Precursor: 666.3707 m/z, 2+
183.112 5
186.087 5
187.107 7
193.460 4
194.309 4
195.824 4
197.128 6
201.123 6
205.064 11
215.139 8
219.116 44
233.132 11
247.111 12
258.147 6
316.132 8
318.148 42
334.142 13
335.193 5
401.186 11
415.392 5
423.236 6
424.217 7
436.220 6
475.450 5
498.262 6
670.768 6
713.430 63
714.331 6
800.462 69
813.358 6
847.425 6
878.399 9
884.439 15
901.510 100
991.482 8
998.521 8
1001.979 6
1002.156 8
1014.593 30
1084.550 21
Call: IGM[Oxidation]ITSPTGAVIR, probable, 90%
Chemical formula: C57H102N16O18S; Mass error: -0.8 ppm; Share of listed intensity explained: 54%; Cleavages seen: 4 of 12; Protein match: Exodeoxyribonuclease 7 large subunit (xseA, Q8KBF9); Species: Chlorobaculum tepidum; Observed mass: 1330.727 Da; Stretches of unproven order: I1-M3, P7-R13
Peaks accounted for:
* 901.510 = y9
* 800.462 = y8
* 713.430 = y7
* 318.148 = b3
* 1014.593 = y10
* 205.064 = GM[Oxidation] internal
* 215.139 = IT internal
* 197.128 = IT-H2O internal
Probable co-eluting peptide: M[Oxidation]VSLGIDTYSTK (2+), giving b2 247.111, b3 334.142, y3 335.193, y6 714.331, y8 884.439, y10 1084.550

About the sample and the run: The sample was obtained from Chlorobaculum tepidum TLS. The sample: material: whole cell lysate; time: 40 hours post incubation. Enzyme: trypsin. Fragmentation technique: HCD.